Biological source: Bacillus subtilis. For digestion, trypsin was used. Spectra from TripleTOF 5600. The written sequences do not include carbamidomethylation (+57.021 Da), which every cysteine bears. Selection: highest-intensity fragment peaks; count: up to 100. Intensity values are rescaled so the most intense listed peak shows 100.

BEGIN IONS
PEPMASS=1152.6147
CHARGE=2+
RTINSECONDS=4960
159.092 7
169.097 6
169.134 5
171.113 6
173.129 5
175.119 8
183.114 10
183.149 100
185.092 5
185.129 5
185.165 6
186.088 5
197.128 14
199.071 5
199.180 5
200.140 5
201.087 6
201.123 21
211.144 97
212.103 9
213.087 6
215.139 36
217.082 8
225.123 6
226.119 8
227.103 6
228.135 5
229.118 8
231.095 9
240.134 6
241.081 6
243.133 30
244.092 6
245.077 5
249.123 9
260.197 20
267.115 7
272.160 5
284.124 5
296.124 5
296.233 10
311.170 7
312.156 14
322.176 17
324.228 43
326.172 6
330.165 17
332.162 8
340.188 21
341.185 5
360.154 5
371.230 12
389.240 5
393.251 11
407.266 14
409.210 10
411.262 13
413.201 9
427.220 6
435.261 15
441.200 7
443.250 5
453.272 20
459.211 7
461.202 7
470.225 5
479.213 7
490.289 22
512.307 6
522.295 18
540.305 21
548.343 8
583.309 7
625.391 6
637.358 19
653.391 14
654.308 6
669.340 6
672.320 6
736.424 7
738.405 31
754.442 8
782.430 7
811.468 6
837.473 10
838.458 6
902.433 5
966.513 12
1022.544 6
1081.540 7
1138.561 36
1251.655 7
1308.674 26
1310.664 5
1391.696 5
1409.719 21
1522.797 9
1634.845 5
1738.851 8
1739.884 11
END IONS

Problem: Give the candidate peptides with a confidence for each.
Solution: EIPIISELTGLGDEVTFTEIK 99%

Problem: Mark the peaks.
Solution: a2 (215.139), b2-18 (225.123), GLG internal (228.135), b2 (243.133), y2 (260.197), LTG internal (272.160), ISE-18 internal (312.156), b3-18 (322.176), IPI internal (324.228), ISE internal (330.165), b3 (340.188), y3-18 (371.230), y3 (389.240), PIIS internal (411.262), b4-18 (435.261), IISE internal (443.250), b4 (453.272), TFTE internal (479.213), y4 (490.289), PIISE internal (540.305), b5-18 (548.343), a6 (625.391), y5 (637.358), b6 (653.391), y6 (738.405), b7 (782.430), y7 (837.473), y8 (966.513), y19-18^2+ (1022.544), y9 (1081.540), y10 (1138.561), y11 (1251.655), y12 (1308.674), y13-18 (1391.696), y13 (1409.719), y14 (1522.797)

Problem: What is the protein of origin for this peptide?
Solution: ATP synthase gamma chain (atpG, P37810), residues 130 to 150.

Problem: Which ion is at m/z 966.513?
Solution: m/z 966.513 is assigned as y8, that is, the last 8 residues (EVTFTEIK), charge 1+.

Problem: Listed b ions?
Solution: b2, b3, b4, b6 and b7.

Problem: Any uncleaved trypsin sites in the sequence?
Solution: Missed sites: 0.